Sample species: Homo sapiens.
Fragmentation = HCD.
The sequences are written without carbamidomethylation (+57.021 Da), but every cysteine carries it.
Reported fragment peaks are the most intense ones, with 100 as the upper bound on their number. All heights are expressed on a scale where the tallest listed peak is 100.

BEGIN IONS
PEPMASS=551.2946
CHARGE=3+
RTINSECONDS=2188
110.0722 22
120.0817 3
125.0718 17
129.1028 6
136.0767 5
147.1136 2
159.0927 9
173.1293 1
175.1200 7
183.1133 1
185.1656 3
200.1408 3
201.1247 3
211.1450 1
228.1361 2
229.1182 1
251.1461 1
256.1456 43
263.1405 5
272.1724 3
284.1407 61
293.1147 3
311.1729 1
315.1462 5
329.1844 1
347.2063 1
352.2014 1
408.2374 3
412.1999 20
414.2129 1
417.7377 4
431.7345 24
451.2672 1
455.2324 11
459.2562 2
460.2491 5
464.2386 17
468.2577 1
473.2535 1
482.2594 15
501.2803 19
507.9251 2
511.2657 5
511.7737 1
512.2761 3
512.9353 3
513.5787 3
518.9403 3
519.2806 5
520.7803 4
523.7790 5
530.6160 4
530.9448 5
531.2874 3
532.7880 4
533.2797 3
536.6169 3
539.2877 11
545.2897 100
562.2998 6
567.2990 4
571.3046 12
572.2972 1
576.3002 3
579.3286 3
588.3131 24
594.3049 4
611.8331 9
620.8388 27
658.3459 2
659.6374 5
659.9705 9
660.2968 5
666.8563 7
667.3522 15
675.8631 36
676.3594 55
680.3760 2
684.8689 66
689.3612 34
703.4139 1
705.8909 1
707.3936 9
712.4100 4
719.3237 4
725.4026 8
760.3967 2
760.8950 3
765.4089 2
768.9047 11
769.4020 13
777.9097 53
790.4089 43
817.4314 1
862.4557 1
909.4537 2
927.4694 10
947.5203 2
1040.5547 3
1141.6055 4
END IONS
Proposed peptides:
1. PWQVTLHTTSPTQR (0.99)
Modifications: none
Formula: C73H114N22O22
Calculated monoisotopic mass: 1650.8478 Da
Share of listed intensity explained: 82%
Bond coverage: 11 of 13
From protein: Coagulation factor XI (F11, P03951)
Protein positions: 400-413
Protein's organism: Homo sapiens
Order not shown by the fragments: P11-Q13
Assigned peaks:
Imm-H 110.0722
Imm-W 159.0927
internal-VT-CO 173.1293
y1 175.1200
internal-VT-H2O 183.1133
internal-QV-CO 200.1408
internal-VT 201.1247
internal-QV 228.1361
y4^2 251.1461
a2 256.1456
b2 284.1407
internal-QVT-H2O 311.1729
internal-WQ 315.1462
internal-QVT 329.1844
internal-TLH 352.2014
b3 412.1999
internal-WQV 414.2129
b7^2 431.7345
internal-VTLH 451.2672
y8-H2O^2 455.2324
y8^2 464.2386
b8-H2O^2 473.2535
b8^2 482.2594
y4 501.2803
b4 511.2657
y9-H2O^2 511.7737
y13^3 518.9403
y9^2 520.7803
b9-H2O^2 523.7790
b9^2 532.7880
precursor-H2O^3 545.2897
y10-H2O^2 562.2998
b10-H2O^2 567.2990
y10^2 571.3046
b10^2 576.3002
y5 588.3131
b5-H2O 594.3049
y11-H2O^2 611.8331
y11^2 620.8388
y12-H2O^2 675.8631
y12-NH3^2 676.3594
y12^2 684.8689
y6 689.3612
b6-H2O 707.3936
b6 725.4026
y13-H2O^2 768.9047
y13-NH3^2 769.4020
y13^2 777.9097
y7 790.4089
b7 862.4557
y8-H2O 909.4537
y8 927.4694
y9 1040.5547
y10 1141.6055